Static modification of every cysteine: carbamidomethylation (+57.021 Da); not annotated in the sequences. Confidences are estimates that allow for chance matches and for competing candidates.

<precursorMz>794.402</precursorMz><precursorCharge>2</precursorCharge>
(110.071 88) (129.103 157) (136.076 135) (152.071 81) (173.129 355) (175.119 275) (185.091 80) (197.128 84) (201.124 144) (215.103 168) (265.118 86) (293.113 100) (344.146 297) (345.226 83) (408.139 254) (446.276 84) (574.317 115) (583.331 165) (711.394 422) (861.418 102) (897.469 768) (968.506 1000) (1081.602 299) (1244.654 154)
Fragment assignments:
175.119: y1 +R
345.226: y3 +GL
446.276: y4 +T
583.331: y5 +H
711.394: y6 +Q
897.469: y7 +W
968.506: y8 +A
1081.602: y9 +L
1244.654: y10 +Y
215.103: b2 +VD
344.146: b3 +E
265.118: internal-EY-CO
293.113: internal-EY
408.139: internal-DEY
110.071: imm. H
136.076: imm. Y
First choice: VDEYLAWQHTGLR, 0.99
Modifications: none; Molecular formula: C72H106N20O21; Matched intensity: 80%; Backbone bonds with an ion: 10 of 12; Order taken from the database: V1-D2, G11-L12

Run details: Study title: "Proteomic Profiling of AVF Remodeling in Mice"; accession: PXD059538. The sample was obtained from Mus musculus. Experimental condition: material: inferior vena cava tissue; time: postoperative day 7. Proteolysis was carried out with trypsin. What were the spectra measured on? Q Exactive HF.